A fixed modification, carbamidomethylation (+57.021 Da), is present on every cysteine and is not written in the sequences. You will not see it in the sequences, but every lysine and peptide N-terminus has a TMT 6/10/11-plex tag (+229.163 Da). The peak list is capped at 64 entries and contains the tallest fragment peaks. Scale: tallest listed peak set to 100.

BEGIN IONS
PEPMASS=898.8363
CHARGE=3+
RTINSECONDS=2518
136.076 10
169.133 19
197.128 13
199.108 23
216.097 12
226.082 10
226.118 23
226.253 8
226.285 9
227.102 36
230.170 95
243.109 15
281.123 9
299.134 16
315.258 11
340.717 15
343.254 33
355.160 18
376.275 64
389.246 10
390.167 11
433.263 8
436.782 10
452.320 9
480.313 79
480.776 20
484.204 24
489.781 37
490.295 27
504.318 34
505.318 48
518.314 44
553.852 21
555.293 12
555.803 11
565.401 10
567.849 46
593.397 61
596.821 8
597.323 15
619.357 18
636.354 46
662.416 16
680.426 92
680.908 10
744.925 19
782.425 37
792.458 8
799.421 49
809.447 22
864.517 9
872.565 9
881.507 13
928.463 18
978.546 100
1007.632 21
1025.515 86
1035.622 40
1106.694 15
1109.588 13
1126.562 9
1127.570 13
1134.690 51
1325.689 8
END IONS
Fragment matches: 376.28 (y1), 619.36 (y3), 782.43 (y4), 978.55 (y6), 489.78 (y6²⁺), 872.57 (b4), 436.78 (b4²⁺), 1035.62 (b5), 518.31 (b5²⁺), 1134.69 (b6), 567.85 (b6²⁺), 744.93 (b9²⁺), 809.45 (b10²⁺), 480.78 (y6-H2O²⁺), 1007.63 (a5), 1106.69 (a6), 355.16 (internal PQE), 484.20 (internal PQEE), 136.08 (imm. Y), 230.17 (whole tag)
Proposed sequence: VKEGYVPQEEVPVYENK (0.95)
Mods: only the fixed ones
Formula: C115[13C]12H199N24[15N]3O36
Precursor error: -0.5 ppm
Intensity explained: 41%
Bonds covered: 9 of 16
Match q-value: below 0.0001
From protein: Partner of Y14 and mago (PYM1, Q9BRP8)
Taxon: Homo sapiens
Neutral mass: 2693.487 Da
Order not shown by the fragments: V1-G4, P7-E9, P12-V13, E15-N16

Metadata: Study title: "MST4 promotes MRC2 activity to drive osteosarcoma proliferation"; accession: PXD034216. Organism(s): Homo sapiens. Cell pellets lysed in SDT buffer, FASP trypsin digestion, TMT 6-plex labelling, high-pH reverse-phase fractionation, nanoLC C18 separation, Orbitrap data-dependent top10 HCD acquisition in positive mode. The sample: strain: SaOS-2; material: osteosarcoma cells; tmt mix: MST4 overexpression and empty vector control, three replicates each. Peptides were produced with trypsin as the protease. How were the spectra acquired? On Orbitrap Fusion, using HCD.